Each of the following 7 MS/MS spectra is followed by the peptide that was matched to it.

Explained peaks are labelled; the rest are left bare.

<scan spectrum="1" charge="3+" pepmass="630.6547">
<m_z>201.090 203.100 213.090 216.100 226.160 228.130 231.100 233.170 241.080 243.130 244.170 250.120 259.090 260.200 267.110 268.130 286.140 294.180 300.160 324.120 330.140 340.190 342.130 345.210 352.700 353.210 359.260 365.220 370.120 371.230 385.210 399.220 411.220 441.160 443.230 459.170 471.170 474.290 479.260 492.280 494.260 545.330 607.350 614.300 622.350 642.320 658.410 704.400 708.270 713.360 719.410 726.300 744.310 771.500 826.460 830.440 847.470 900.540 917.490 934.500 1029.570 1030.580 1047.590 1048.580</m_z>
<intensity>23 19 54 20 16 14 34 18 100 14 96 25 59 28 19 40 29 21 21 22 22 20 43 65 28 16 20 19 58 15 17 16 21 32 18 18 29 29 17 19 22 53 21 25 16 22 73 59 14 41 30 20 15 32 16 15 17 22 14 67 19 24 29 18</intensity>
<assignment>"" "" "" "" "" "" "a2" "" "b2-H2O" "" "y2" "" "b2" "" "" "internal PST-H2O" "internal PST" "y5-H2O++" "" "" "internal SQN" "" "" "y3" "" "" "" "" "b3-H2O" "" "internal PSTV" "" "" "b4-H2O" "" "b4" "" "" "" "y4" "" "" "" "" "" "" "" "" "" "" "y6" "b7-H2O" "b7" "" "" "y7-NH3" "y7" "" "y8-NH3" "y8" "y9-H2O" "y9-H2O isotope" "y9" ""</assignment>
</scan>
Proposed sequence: EEEAPSTVLSQNLFTPK [0.99]
PTMs: none

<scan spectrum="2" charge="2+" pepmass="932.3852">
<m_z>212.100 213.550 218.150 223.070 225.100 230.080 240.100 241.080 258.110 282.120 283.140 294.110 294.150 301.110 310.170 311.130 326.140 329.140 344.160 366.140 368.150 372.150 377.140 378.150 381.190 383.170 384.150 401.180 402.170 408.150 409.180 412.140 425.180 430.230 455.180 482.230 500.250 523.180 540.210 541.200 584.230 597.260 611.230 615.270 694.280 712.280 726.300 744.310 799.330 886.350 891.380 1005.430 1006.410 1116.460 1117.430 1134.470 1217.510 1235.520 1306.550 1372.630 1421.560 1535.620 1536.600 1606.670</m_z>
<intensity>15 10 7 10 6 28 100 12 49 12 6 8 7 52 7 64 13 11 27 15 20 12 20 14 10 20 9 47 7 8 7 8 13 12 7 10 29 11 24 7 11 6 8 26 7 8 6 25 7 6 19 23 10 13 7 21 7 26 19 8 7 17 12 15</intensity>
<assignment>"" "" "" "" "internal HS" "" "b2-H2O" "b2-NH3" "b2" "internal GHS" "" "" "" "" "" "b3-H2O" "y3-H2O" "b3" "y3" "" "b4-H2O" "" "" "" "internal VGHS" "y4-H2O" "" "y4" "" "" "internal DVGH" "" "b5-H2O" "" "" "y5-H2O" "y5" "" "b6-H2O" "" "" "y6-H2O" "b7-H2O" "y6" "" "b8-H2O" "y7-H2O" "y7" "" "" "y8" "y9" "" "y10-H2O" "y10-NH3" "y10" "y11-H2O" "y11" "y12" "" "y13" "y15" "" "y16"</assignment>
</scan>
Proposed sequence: EQAGGDATENFEDVGHST [0.99]
PTMs: none

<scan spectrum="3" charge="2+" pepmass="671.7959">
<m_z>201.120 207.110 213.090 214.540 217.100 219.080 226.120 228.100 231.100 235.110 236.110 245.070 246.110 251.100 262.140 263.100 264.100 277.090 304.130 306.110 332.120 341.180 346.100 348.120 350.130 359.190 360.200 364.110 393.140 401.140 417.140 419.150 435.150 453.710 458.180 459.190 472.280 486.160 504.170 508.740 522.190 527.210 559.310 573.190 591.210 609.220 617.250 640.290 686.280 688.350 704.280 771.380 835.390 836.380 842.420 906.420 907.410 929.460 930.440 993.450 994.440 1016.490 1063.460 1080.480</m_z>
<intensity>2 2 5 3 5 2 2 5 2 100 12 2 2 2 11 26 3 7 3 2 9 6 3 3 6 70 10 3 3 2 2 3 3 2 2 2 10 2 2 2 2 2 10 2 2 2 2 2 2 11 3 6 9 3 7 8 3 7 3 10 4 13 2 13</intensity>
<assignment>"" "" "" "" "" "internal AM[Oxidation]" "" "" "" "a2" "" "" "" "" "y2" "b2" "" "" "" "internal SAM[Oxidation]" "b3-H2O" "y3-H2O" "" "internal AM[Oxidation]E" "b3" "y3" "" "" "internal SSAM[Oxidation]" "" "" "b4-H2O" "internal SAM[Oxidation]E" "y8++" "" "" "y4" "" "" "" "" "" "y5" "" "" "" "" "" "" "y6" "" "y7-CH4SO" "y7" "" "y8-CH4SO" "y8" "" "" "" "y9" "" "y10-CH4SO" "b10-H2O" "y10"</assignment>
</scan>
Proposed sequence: DFSSAM[Oxidation]ESLPDK [0.99]
PTMs: oxidation on M6

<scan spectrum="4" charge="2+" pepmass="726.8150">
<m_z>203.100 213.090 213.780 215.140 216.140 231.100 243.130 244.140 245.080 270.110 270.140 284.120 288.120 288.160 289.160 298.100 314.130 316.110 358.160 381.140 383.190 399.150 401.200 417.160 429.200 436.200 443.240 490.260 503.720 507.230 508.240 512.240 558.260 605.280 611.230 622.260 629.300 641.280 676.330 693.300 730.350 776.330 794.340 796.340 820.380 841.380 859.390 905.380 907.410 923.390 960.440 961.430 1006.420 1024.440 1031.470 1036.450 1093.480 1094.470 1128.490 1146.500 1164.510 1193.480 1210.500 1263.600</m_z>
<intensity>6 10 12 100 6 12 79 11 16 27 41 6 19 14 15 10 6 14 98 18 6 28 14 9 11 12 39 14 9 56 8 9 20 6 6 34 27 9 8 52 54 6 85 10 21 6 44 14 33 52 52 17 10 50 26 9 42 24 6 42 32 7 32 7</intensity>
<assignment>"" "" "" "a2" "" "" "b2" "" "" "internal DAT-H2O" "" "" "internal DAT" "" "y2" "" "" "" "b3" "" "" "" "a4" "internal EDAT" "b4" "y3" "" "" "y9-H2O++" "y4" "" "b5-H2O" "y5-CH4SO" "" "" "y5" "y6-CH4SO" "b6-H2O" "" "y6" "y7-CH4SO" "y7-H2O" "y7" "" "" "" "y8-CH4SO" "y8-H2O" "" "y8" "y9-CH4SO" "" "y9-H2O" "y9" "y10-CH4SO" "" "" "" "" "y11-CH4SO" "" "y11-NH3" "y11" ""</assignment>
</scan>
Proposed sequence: LEDATETADAM[Oxidation]NR [0.99]
PTMs: oxidation on M11

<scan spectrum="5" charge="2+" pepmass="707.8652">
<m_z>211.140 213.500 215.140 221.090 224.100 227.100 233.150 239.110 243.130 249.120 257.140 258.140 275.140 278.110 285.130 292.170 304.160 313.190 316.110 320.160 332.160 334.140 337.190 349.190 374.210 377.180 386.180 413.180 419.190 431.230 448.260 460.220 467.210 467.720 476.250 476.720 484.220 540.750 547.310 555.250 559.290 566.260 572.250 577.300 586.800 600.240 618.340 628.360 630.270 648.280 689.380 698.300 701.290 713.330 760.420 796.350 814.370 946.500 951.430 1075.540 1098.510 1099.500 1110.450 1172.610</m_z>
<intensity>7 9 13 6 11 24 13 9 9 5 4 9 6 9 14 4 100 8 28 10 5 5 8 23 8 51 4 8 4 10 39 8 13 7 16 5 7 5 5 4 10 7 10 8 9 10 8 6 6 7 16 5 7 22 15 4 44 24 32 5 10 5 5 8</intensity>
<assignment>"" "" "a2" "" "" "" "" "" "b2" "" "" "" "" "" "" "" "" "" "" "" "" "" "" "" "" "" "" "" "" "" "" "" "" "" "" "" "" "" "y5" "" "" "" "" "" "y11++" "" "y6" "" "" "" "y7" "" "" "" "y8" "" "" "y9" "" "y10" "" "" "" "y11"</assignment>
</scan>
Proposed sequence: LEPEWAAAATEVK [0.90]
PTMs: none

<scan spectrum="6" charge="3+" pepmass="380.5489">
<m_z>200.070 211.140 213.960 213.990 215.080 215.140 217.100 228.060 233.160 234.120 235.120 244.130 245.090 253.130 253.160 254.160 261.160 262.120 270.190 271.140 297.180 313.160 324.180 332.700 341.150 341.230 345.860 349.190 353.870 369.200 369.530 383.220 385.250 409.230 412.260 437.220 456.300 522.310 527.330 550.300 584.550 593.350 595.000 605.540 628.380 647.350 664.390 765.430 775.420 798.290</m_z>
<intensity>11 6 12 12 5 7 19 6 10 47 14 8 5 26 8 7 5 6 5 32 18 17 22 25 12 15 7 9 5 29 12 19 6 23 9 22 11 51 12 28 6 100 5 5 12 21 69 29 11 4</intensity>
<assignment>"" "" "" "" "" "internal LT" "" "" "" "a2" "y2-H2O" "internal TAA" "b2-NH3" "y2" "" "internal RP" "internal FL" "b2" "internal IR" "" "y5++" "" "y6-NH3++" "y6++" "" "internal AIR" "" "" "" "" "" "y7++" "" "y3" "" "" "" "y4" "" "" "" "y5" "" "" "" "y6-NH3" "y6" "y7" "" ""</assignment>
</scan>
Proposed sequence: NFLTAAIRPH [0.99]
PTMs: none

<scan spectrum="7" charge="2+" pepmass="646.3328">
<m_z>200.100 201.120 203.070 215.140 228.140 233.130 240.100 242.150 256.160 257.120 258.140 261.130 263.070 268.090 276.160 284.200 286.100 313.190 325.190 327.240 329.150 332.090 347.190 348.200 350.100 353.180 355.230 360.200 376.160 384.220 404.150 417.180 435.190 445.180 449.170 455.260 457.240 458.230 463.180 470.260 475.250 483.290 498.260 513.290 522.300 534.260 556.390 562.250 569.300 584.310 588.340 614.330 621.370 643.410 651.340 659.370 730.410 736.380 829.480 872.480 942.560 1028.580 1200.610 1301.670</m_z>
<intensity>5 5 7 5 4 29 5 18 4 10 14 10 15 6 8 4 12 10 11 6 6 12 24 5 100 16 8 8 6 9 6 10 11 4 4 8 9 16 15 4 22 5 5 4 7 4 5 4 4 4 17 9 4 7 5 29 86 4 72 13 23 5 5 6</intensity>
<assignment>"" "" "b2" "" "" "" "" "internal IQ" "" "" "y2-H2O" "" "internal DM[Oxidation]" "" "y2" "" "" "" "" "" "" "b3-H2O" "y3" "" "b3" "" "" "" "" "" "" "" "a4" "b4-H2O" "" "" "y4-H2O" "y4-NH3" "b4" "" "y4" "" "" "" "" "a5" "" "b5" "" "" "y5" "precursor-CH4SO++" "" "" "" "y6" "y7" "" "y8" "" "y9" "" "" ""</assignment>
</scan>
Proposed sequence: SDM[Oxidation]IVAAIQAEK [0.99]
PTMs: oxidation on M3

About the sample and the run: The sample comes from Rattus norvegicus. Digestion enzyme: trypsin. The instrument used was Q Exactive HF-X.